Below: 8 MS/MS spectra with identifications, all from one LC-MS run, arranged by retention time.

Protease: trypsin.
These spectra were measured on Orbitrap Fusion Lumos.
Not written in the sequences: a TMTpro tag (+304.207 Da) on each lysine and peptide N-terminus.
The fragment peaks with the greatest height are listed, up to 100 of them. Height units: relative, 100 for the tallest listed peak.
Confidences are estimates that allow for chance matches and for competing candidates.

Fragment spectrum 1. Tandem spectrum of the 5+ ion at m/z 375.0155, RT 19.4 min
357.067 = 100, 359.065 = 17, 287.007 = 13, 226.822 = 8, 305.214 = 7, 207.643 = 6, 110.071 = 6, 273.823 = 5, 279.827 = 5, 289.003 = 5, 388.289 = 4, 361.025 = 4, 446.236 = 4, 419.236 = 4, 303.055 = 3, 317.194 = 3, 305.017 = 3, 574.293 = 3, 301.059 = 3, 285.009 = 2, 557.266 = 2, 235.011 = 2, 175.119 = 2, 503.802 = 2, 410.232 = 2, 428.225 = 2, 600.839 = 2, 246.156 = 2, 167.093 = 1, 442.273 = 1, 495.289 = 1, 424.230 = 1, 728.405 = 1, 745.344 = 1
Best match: HTQGHKQEAAR - 90%
Mass error: -0.4 ppm
Peak identities:
- imm. H, 110.071
- y1, 175.119
- y2, 246.156
- intact tag, 305.214
- y3, 317.194
- b5-18^2, 424.230
- y4-18, 428.225
- b1, 442.273
- y4, 446.236
- y6-17^2, 495.289
- y6^2, 503.802
- y5-17, 557.266
- y5, 574.293
- y8^2, 600.839
- b4, 728.405

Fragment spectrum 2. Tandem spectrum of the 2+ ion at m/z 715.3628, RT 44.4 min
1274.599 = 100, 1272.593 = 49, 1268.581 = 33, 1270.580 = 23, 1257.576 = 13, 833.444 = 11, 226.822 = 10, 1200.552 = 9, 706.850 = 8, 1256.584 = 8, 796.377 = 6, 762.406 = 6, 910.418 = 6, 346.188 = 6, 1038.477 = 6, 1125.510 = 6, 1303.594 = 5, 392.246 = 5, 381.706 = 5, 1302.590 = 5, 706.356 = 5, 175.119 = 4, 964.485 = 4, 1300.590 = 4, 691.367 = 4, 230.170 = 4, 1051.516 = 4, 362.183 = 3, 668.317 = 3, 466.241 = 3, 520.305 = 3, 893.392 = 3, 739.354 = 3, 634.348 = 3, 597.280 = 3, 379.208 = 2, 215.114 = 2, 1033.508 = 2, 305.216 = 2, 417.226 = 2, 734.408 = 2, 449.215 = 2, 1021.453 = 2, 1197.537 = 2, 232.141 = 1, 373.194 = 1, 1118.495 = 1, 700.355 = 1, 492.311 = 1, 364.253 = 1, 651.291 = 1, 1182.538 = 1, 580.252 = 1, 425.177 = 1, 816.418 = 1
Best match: SQNGAAMSFGR - 99%
Mass error: +0.4 ppm
Peak identities:
- y1, 175.119
- y2-17, 215.114
- y2, 232.141
- intact tag, 305.216
- y3-17, 362.183
- a1, 364.253
- y3, 379.208
- b1, 392.246
- y4-17, 449.215
- y4, 466.241
- a2, 492.311
- b2, 520.305
- y5-17, 580.252
- y5, 597.280
- b3, 634.348
- y6-17, 651.291
- y6, 668.317
- b4, 691.367
- precursor-18^2, 706.356
- precursor-17^2, 706.850
- a5, 734.408
- y7, 739.354
- b5, 762.406
- y8, 796.377
- b6-17, 816.418
- b6, 833.444
- y9-17, 893.392
- y9, 910.418
- b7, 964.485
- y10-17, 1021.453
- b8-18, 1033.508
- y10, 1038.477
- b8, 1051.516

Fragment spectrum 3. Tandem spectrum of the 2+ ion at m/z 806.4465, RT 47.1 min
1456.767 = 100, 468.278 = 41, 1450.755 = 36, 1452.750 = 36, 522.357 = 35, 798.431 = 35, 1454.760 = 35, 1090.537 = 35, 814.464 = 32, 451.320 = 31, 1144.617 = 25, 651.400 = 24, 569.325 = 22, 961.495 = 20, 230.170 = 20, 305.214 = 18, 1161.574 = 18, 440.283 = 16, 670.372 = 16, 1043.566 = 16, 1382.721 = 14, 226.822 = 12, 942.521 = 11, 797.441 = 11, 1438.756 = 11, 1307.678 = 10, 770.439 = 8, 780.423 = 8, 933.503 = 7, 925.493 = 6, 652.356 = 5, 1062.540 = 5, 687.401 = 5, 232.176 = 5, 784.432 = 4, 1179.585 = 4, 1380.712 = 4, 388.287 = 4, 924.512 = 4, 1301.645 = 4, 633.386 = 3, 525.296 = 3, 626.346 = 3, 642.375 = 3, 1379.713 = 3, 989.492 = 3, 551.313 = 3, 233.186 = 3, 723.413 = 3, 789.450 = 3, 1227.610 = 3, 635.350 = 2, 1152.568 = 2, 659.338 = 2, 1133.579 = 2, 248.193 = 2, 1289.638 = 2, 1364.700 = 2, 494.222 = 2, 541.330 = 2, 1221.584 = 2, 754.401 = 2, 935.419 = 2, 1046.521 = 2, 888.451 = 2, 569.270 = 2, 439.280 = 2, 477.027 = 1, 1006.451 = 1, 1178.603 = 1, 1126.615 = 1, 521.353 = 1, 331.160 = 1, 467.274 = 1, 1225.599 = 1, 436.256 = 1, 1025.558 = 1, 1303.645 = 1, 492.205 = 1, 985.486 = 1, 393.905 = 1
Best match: YTTQYEAK - 99%
Mass error: -1.0 ppm
Peak identities:
- intact tag, 305.214
- int(TTQ), 331.160
- a1, 440.283
- y1, 451.320
- b1, 468.278
- int(QYEA), 492.205
- int(TTQY), 494.222
- y2, 522.357
- a2, 541.330
- b2-18, 551.313
- b2, 569.325
- y3-18, 633.386
- a3, 642.375
- y3, 651.400
- b3-18, 652.356
- b3, 670.372
- a4, 770.439
- b4-18, 780.423
- precursor-18^2, 797.441
- b4, 798.431
- y4, 814.464
- y5-18, 924.512
- y5-17, 925.493
- a5, 933.503
- y5, 942.521
- b5, 961.495
- y6-18, 1025.558
- y6, 1043.566
- a6, 1062.540
- b6, 1090.537
- y7-18, 1126.615
- a7, 1133.579
- y7, 1144.617
- b7, 1161.574

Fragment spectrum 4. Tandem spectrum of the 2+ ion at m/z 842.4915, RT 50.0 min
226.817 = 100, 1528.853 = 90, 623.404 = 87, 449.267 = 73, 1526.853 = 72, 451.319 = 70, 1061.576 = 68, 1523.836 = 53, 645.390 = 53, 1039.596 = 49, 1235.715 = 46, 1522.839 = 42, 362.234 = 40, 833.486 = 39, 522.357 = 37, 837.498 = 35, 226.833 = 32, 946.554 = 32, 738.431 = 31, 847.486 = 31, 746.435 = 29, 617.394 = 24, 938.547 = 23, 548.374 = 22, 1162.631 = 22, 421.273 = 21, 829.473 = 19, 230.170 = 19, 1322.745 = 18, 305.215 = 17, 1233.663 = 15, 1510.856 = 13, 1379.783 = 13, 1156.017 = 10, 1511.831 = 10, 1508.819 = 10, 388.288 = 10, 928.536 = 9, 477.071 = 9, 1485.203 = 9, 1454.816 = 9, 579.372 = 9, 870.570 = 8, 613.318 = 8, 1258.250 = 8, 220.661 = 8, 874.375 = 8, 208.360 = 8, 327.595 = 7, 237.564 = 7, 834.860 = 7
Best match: GSPVTTVDTAK - 99%
Mass error: -0.9 ppm
Peak identities:
- intact tag, 305.215
- b1, 362.234
- a2, 421.273
- b2, 449.267
- y1, 451.319
- y2, 522.357
- int(PVTTVD), 613.318
- a4, 617.394
- y3, 623.404
- b4, 645.390
- y4, 738.431
- b5, 746.435
- b6-18, 829.473
- precursor-18^2, 833.486
- y5, 837.498
- b6, 847.486
- b7-18, 928.536
- y6, 938.547
- b7, 946.554
- y7, 1039.596
- b8, 1061.576
- b9, 1162.631
- b10, 1233.663
- y9, 1235.715
- y10, 1322.745

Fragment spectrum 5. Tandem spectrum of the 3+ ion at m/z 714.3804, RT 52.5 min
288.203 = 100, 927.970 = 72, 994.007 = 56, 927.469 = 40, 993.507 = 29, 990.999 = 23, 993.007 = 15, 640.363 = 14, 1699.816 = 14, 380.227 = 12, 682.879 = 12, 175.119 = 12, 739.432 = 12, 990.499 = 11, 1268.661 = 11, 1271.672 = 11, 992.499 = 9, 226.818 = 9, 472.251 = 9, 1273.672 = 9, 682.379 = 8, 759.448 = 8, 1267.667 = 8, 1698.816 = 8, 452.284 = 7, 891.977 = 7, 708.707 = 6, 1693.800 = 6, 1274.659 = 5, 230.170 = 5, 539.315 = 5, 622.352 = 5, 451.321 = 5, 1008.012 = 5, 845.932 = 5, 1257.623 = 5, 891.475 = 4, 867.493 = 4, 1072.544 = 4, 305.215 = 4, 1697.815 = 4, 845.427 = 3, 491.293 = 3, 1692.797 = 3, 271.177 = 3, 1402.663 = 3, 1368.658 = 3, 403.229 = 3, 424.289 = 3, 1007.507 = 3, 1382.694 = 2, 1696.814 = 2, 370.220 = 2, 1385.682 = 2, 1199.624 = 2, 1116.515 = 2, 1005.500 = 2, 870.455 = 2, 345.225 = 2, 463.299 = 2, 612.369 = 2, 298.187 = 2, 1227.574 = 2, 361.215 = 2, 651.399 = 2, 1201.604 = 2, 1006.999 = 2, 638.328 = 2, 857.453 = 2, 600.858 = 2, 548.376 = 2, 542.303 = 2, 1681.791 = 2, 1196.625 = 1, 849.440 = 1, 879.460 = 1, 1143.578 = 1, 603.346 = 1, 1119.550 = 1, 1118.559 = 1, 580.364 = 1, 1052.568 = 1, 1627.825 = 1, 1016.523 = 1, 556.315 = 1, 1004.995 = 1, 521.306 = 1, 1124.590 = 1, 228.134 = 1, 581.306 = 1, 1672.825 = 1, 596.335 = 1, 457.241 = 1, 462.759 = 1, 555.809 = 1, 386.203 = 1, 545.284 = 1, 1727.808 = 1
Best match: FSTVQGGAGSADTVRDIR - 99%
Mass error: -0.2 ppm
Peak identities:
- y1, 175.119
- y2-17, 271.177
- y2, 288.203
- intact tag, 305.215
- y6^2, 380.227
- y3-17, 386.203
- y3, 403.229
- a1, 424.289
- b1, 452.284
- int(DTVR), 472.251
- b2-18, 521.306
- b2, 539.315
- y4-17, 542.303
- y10^2, 545.284
- a3, 612.369
- b3-18, 622.352
- b3, 640.363
- precursor-17^3, 708.707
- b4, 739.432
- y6, 759.448
- y17^2, 845.427
- y17^2 M+1, 845.932
- y7-17, 857.453
- b5, 867.493
- b16^2, 927.469
- b16^2 M+1, 927.970
- b8, 1052.568
- y10-17, 1072.544
- y11-17, 1143.578
- b10, 1196.625
- y12-18, 1199.624
- y13-17, 1257.623
- b11, 1267.667
- b11 M+1, 1268.661
- y13, 1274.659
- b12, 1382.694
- y14-17, 1385.682
- y17-17, 1672.825

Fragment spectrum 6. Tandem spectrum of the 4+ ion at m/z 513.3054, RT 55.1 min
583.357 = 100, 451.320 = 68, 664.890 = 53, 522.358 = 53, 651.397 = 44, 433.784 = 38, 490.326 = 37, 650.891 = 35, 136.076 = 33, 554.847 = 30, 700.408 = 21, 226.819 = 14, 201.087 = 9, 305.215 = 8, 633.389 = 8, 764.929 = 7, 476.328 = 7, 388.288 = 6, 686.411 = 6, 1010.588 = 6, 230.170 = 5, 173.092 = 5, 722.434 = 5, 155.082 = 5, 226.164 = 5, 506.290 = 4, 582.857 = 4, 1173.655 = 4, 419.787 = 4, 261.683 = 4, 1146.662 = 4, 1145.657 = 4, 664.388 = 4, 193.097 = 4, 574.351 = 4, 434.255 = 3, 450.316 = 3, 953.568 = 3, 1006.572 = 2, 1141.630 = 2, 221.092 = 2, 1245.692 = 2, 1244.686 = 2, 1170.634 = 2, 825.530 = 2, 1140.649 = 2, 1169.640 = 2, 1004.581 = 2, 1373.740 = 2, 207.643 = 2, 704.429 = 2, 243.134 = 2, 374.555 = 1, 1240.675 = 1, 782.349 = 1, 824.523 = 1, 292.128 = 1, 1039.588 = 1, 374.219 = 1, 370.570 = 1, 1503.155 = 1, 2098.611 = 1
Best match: EKLEGYAEAK - 99%
Mass error: -0.1 ppm
Peak identities:
- imm. Y, 136.076
- int(AE-28), 173.092
- int(GY-28), 193.097
- int(AE), 201.087
- int(GY), 221.092
- y1^2, 226.164
- int(LE), 243.134
- y2^2, 261.683
- int(GYA), 292.128
- intact tag, 305.215
- b2^2, 433.784
- b1, 434.255
- y1, 451.320
- b3^2, 490.326
- y2, 522.358
- b4^2, 554.847
- b5-18^2, 574.351
- b5^2, 583.357
- y3-18, 633.389
- y3, 651.397
- b6^2, 664.890
- b7^2, 700.408
- y4-18, 704.429
- y4, 722.434
- b8^2, 764.929

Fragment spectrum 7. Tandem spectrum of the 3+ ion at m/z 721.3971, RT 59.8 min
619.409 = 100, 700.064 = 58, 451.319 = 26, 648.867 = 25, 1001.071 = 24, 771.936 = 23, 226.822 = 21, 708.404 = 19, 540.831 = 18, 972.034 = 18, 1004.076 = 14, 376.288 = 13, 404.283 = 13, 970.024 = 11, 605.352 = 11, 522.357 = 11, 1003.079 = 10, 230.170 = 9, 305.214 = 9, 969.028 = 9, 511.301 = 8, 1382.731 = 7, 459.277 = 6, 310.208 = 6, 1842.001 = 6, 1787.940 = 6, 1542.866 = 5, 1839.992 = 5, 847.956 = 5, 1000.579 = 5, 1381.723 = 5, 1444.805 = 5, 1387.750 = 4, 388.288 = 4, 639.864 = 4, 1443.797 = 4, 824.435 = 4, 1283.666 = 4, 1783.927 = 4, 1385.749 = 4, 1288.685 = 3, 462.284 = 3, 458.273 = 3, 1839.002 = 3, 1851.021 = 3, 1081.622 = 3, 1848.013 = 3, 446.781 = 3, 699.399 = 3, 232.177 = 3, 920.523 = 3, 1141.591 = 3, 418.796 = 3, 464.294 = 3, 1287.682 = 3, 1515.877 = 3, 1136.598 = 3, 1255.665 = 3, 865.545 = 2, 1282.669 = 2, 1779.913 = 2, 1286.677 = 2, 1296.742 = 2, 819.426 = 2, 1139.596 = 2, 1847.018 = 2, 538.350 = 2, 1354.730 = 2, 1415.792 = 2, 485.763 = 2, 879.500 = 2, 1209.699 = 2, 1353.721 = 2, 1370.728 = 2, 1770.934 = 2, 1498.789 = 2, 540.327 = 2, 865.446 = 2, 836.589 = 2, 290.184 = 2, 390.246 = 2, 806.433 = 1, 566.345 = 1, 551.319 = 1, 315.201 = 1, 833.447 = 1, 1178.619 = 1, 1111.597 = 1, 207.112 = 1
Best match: VM(+15.99)LQAYDEGRLDK - 90%
Mass error: -0.2 ppm
Peak identities:
- intact tag, 305.214
- a1, 376.288
- b1, 404.283
- y5^2, 446.781
- y1, 451.319
- y6^2, 511.301
- b2, 551.319
- y2, 566.345
- precursor-64^3, 700.064
- y11^2, 806.433
- b7, 1141.591
- y8-17, 1282.669
- y8-17 M+1, 1283.666
- y9, 1370.728
- y10, 1498.789
Probable second peptide in the scan: VKEDESFVPAK/3 at m/z 721.09, with y2 522.357, y3 619.409, b2 836.589, y5 865.545, y7 1081.622, b5 1209.699, b7 1443.797, b8 1542.866

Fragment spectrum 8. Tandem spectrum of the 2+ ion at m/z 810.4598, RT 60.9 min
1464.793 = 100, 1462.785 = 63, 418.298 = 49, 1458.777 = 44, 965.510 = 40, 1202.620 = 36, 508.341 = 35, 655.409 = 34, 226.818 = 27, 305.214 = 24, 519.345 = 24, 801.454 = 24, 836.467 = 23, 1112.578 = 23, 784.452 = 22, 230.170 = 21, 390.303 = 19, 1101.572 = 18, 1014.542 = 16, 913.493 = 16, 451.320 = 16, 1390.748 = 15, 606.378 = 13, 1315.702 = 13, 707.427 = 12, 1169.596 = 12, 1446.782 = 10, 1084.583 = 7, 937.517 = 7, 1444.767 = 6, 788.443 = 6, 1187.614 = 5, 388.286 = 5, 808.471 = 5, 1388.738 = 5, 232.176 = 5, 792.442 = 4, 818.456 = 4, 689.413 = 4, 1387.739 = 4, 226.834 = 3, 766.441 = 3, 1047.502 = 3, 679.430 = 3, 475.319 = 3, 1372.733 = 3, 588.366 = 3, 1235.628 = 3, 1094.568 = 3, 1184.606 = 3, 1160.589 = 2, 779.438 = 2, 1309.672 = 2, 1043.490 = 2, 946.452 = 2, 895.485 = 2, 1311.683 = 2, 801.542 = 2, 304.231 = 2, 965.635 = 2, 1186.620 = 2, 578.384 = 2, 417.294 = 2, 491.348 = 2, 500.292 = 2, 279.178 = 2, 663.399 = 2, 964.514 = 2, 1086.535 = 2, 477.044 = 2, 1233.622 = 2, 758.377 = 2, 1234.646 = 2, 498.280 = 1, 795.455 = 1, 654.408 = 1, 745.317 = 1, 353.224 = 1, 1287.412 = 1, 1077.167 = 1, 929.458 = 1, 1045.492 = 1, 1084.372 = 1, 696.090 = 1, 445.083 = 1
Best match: LTSTEEFGK - 99%
Mass error: -0.8 ppm
Peak identities:
- intact tag, 305.214
- a1, 390.303
- b1, 418.298
- y1, 451.320
- a2, 491.348
- y2, 508.341
- b2, 519.345
- a3, 578.384
- b3-18, 588.366
- b3, 606.378
- y3, 655.409
- a4, 679.430
- b4-18, 689.413
- b4, 707.427
- y4-18, 766.441
- y4, 784.452
- precursor-18^2, 801.454
- a5, 808.471
- b5-18, 818.456
- b5, 836.467
- y5-18, 895.485
- y5, 913.493
- a6, 937.517
- b6, 965.510
- y6, 1014.542
- a7, 1084.583
- b7-18, 1094.568
- y7, 1101.572
- b7, 1112.578
- b8, 1169.596
- y8-18, 1184.606
- y8, 1202.620